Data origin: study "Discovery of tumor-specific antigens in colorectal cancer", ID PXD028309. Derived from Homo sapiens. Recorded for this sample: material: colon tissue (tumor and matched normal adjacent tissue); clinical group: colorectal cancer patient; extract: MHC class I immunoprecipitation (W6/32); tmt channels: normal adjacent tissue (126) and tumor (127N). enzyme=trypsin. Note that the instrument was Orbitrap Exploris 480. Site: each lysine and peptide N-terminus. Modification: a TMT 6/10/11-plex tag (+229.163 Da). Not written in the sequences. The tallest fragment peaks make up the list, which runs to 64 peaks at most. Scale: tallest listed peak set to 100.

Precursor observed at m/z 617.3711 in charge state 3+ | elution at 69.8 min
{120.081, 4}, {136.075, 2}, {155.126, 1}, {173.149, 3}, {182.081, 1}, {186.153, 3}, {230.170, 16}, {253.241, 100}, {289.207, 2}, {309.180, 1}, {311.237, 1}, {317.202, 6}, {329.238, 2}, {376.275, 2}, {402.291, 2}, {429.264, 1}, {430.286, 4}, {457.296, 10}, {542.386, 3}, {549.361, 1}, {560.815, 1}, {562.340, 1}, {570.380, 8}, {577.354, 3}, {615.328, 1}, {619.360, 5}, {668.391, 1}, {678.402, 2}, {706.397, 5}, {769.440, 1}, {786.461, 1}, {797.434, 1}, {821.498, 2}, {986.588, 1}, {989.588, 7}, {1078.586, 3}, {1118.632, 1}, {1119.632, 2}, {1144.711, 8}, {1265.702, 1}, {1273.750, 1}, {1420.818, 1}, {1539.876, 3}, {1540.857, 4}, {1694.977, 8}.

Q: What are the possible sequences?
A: SIFEPAKGGEK (confident)

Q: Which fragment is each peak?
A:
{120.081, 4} imm F, {136.075, 2} unknown, {155.126, 1} unknown, {173.149, 3} unknown, {182.081, 1} unknown, {186.153, 3} unknown, {230.170, 16} cleaved tag, {253.241, 100} unknown, {289.207, 2} a1, {309.180, 1} unknown, {311.237, 1} unknown, {317.202, 6} b1, {329.238, 2} unknown, {376.275, 2} y1, {402.291, 2} a2, {429.264, 1} unknown, {430.286, 4} b2, {457.296, 10} unknown, {542.386, 3} unknown, {549.361, 1} a3, {560.815, 1} unknown, {562.340, 1} y3, {570.380, 8} unknown, {577.354, 3} b3, {615.328, 1} unknown, {619.360, 5} y4, {668.391, 1} unknown, {678.402, 2} a4, {706.397, 5} b4, {769.440, 1} unknown, {786.461, 1} unknown, {797.434, 1} unknown, {821.498, 2} unknown, {986.588, 1} unknown, {989.588, 7} unknown, {1078.586, 3} unknown, {1118.632, 1} unknown, {1119.632, 2} unknown, {1144.711, 8} y7, {1265.702, 1} unknown, {1273.750, 1} y8, {1420.818, 1} y9, {1539.876, 3} unknown, {1540.857, 4} unknown, {1694.977, 8} unknown.

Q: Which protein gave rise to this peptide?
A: Double-stranded RNA-specific adenosine deaminase (ADAR, P55265), residues 938 to 948.